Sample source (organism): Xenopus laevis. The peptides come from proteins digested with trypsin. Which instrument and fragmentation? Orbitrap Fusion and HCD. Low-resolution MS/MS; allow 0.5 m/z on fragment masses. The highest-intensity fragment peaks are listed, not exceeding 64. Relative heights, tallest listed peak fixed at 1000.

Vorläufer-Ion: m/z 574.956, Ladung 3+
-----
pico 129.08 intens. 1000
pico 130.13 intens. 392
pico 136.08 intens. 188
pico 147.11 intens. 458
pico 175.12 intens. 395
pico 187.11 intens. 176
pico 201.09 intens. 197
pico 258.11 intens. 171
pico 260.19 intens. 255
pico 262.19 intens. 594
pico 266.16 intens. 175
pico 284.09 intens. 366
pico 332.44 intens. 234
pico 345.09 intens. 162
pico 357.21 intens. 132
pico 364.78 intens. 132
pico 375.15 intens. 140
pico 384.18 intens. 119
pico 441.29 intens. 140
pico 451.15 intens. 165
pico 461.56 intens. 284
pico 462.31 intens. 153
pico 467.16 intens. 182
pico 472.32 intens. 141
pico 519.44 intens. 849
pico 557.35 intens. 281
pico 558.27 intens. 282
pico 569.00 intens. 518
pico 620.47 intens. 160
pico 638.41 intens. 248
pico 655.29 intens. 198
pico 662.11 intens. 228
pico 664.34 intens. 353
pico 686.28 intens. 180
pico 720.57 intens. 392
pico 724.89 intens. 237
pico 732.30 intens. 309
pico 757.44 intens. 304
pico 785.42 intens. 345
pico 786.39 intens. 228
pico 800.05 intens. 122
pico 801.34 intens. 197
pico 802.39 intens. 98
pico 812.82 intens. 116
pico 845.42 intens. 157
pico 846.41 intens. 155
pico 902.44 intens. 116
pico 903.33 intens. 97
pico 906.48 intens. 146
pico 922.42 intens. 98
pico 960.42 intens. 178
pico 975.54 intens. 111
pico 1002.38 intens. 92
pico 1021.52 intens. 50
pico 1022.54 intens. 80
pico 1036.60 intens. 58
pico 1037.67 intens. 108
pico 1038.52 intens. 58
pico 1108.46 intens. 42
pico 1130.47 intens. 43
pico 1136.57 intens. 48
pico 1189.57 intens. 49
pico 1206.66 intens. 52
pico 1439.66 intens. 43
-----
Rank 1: KEQDGEGSEVFKELK [0.98]
Chemical formula: C74H119N19O28
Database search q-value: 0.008
Protein match: Protein FAM98A (LOC108716684, A0A1L8G7P0)
Location: 133-147
Taxon: Xenopus laevis
Measured neutral mass: 1721.846 Da
Fragment annotation:
  147.11 y1 +K
  260.19 y2 +L
  664.34 y5 +FKE
  1036.60 y9
  258.11 b2 +KE
  558.27 b5 +QDG
  960.42 b9
  1206.66 b11 +VF
  732.30 b13²⁺ +KE
  129.08 y1-H2O
  1189.57 b11-NH3
  569.00 parent-H2O³⁺